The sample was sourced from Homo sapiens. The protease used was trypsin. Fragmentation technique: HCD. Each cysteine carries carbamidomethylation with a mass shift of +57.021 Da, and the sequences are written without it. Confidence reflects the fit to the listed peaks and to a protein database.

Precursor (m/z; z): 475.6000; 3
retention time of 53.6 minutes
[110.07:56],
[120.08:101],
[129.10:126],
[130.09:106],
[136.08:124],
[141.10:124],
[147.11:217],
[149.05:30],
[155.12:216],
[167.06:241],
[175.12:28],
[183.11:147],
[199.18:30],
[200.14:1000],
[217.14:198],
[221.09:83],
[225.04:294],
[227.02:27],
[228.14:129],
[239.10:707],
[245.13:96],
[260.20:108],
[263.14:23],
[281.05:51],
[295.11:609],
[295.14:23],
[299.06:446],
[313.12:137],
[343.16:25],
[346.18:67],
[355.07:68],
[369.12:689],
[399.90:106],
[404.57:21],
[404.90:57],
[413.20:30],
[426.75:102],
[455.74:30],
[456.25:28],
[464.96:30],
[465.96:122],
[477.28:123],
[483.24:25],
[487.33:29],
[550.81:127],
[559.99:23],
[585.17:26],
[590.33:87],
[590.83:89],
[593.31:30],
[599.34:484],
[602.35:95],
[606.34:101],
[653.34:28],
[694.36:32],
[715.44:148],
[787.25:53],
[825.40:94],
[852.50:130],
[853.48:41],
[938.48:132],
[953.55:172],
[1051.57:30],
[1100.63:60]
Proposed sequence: NIPFTHLDNILK [high, 90%]
Bonds covered: 9 of 11
Protein: Trem-like transcript 2 protein (TREML2, Q5T2D2)
Protein's organism: Homo sapiens
Order taken from the database: N1-I2, N9-I10
Explained peaks:
m/z 110.07: immonium H
m/z 120.08: immonium F
m/z 129.10: y1-18
m/z 130.09: y1-17
m/z 147.11: y1
m/z 200.14: a2
m/z 228.14: b2
m/z 260.20: y2
m/z 343.16: internal-LDN
m/z 346.18: internal-PFT
m/z 399.90: y10^3
m/z 426.75: y7^2
m/z 456.25: internal-LDNI
m/z 477.28: y8^2
m/z 483.24: internal-PFTH
m/z 487.33: y4
m/z 550.81: y9^2
m/z 590.33: y10-18^2
m/z 590.83: y10-17^2
m/z 599.34: y10^2
m/z 602.35: y5
m/z 715.44: y6
m/z 852.50: y7
m/z 938.48: b8
m/z 953.55: y8